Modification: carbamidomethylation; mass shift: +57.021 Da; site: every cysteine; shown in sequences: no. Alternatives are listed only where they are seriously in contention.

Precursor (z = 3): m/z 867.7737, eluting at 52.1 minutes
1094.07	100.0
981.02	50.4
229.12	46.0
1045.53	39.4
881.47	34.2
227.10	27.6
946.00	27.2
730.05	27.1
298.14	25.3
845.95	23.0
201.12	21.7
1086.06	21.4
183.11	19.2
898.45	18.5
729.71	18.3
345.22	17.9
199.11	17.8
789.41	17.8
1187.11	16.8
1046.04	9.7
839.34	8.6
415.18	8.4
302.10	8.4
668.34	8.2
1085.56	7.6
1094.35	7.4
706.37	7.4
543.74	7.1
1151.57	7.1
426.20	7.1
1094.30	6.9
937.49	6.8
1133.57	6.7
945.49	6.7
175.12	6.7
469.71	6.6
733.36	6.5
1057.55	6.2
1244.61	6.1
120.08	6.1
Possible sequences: {"LDADPEAQALLEISGHSRHSEGLR": "99%"}
Theoretical neutral mass: 2600.2943 Da | Matched intensity: 70% | Residues the ladder does not order: L11-E12, I13-E21, G22-L23
Peak identities:
1094.07	100.0 y20++
981.02	50.4 y18++
229.12	46.0 b2+
1045.53	39.4 y19++
881.47	34.2 y16++
227.10	27.6 internal PE
946.00	27.2 ?
730.05	27.1 ?
298.14	25.3 internal PEA
845.95	23.0 y15++
201.12	21.7 a2+
1086.06	21.4 ?
183.11	19.2 ?
898.45	18.5 ?
729.71	18.3 ?
345.22	17.9 y3+
199.11	17.8 internal PE-CO
789.41	17.8 y14++
1187.11	16.8 y22++
1046.04	9.7 ?
839.34	8.6 ?
415.18	8.4 b4+
302.10	8.4 internal DAD
668.34	8.2 y12++
1085.56	7.6 y20-NH3++
1094.35	7.4 ?
706.37	7.4 ?
543.74	7.1 ?
1151.57	7.1 y21++
426.20	7.1 internal PEAQ
1094.30	6.9 ?
937.49	6.8 ?
1133.57	6.7 ?
945.49	6.7 y17++
175.12	6.7 y1+
469.71	6.6 ?
733.36	6.5 ?
1057.55	6.2 ?
1244.61	6.1 y23++
120.08	6.1 ?

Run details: The biological material was derived from Homo sapiens. Precursors were fragmented using HCD.